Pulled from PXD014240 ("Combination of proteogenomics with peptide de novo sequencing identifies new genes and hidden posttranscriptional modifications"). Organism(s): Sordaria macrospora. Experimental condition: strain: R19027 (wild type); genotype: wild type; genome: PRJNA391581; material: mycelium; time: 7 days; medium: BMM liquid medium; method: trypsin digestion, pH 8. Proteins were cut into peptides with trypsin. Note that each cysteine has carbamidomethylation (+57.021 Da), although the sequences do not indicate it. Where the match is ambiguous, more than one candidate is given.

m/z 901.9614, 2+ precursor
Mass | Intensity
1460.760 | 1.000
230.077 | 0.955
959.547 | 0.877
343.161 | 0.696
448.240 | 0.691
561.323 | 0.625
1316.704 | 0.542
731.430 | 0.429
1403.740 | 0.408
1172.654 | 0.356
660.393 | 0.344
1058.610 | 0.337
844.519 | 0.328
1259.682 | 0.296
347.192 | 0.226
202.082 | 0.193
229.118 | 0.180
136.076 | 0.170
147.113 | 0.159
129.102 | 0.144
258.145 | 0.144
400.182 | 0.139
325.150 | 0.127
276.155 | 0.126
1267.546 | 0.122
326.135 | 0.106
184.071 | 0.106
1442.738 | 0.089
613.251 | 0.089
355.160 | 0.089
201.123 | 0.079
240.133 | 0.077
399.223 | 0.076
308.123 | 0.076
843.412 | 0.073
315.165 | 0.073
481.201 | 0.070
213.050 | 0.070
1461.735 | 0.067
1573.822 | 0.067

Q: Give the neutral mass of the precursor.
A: 1801.908 Da, the result of (m/z minus 1.00728) times 2.

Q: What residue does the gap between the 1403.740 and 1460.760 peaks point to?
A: The gap comes to 57.020. The residue that fits is glycine (G), residue mass 57.021.

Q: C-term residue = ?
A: K, lysine.

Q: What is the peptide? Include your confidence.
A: NDLGSGSNVDLAVITAEK
Match probability: 0.99
Not ruled out: none found

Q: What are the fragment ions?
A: y1 at 147.113, y2 at 276.155, y3 at 347.192, y4 at 448.240, y5 at 561.323, y6 at 660.393, y7 at 731.430, y8 at 844.519, y9 at 959.547, y10 at 1058.610, y11 at 1172.654, y12 at 1259.682, y13 at 1316.704, y14 at 1403.740, y15 at 1460.760, b2 at 230.077, b3 at 343.161, b4 at 400.182, y1-H2O at 129.102, y2-H2O at 258.145, y15-H2O at 1442.738, b2-NH3 at 213.050, b3-H2O at 325.150, b3-NH3 at 326.135, a2 at 202.082, a3 at 315.165, internal DL-CO at 201.123, internal DL at 229.118, internal VDLA at 399.223